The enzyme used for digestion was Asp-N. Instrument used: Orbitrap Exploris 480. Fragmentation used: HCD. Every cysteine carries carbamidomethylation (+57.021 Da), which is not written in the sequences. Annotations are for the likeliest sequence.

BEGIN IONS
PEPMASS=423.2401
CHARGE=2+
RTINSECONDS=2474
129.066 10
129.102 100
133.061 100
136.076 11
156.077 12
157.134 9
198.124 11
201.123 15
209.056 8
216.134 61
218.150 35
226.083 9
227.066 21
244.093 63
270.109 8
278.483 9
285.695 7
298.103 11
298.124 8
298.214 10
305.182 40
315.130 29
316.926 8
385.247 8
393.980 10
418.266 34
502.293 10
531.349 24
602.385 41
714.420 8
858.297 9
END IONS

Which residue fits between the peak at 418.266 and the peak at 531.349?
For a gap of 113.083, the match is leucine or isoleucine (L/I), with residue mass 113.084.

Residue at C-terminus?
Residue: alanine (A).

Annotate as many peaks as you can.
* 244.09 = b2
* 216.13 = internal-SK
* 602.39 = y6
* 305.18 = y3
* 218.15 = y2
* 418.27 = y4
* 315.13 = b3
* 531.35 = y5
* 227.07 = b2-NH3
* 201.12 = y2-NH3
* 198.12 = internal-SK-H2O
* 298.10 = b3-NH3
* 298.21 = internal-ALL
* 226.08 = b2-H2O
* 385.25 = internal-ALLS

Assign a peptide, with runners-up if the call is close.
#1 DQALLSKA, confident

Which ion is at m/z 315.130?
m/z 315.130 corresponds to b3, i.e. the first 3 residues (DQA), charge 1+.

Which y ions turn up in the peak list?
y2, y3, y4, y5 and y6.